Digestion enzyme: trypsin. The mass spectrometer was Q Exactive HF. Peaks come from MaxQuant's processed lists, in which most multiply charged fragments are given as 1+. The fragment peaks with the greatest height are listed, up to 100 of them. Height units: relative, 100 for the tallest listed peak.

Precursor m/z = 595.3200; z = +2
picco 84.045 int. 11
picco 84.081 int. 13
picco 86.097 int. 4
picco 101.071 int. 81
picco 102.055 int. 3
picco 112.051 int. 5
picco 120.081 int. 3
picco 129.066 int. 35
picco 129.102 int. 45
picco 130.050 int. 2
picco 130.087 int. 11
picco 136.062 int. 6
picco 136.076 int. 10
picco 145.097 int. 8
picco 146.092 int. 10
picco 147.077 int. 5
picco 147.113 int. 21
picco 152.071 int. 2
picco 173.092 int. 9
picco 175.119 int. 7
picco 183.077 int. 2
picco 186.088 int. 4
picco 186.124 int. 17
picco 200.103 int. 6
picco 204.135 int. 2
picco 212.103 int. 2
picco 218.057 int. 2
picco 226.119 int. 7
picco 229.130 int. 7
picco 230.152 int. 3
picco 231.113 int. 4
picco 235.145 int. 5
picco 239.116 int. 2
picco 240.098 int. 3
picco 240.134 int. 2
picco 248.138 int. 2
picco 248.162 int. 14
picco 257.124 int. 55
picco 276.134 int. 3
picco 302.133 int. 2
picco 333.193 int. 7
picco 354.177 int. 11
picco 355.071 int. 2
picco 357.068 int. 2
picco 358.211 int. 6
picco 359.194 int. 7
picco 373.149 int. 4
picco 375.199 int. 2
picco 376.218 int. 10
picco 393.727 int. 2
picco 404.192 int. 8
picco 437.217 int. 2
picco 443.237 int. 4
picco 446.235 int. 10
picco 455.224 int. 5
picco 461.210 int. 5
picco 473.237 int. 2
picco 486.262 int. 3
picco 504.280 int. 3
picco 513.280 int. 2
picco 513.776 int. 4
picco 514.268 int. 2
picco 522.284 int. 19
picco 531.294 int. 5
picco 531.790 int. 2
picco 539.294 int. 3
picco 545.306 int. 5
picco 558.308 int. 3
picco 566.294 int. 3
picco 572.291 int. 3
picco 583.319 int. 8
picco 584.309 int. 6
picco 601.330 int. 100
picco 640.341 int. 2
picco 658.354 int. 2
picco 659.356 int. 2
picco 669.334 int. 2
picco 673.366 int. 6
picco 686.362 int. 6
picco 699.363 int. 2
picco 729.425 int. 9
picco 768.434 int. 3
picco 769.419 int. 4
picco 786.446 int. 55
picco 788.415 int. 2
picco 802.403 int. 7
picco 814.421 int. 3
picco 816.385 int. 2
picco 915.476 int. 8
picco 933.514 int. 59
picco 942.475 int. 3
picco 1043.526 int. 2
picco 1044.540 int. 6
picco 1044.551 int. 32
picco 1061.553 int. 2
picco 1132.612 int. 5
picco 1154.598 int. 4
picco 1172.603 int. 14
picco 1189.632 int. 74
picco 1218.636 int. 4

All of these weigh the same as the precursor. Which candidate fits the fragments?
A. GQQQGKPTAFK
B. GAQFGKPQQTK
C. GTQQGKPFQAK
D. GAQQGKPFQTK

B.

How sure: confident, 99%
Peak labels:
- 147.113: y1
- 248.162: y2
- 376.218: y3
- 504.280: y4
- 601.330: y5
- 729.425: y6
- 786.446: y7
- 393.727: y7 2+
- 933.514: y8
- 531.294: y9 2+
- 1132.612: y10
- 129.066: b2
- 257.124: b3
- 404.192: b4
- 461.210: b5
- 686.362: b7
- 814.421: b8
- 942.475: b9
- 1043.526: b10
- 129.102: y1-H2O
- 130.087: y1-NH3
- 230.152: y2-H2O
- 358.211: y3-H2O
- 359.194: y3-NH3
- 486.262: y4-H2O
- 583.319: y5-H2O
- 584.309: y5-NH3
- 768.434: y7-H2O
- 769.419: y7-NH3
- 1044.551: y9-NH3
- 522.284: y9-H2O 2+
- 239.116: b3-H2O
- 240.098: b3-NH3
- 669.334: b7-NH3
- 101.071: a2
- 229.130: a3
- 1189.632: p
- 186.124: int(GK)
- 200.103: int(AQ)
- 226.119: int(PQ)
- 248.138: int(QF-CO)
- 276.134: int(QF)
- 333.193: int(FGK)
- 354.177: int(PQQ)
- 455.224: int(PQQT)
- 84.045: immonium Q-NH3
- 84.081: immonium K-NH3
- 120.081: immonium F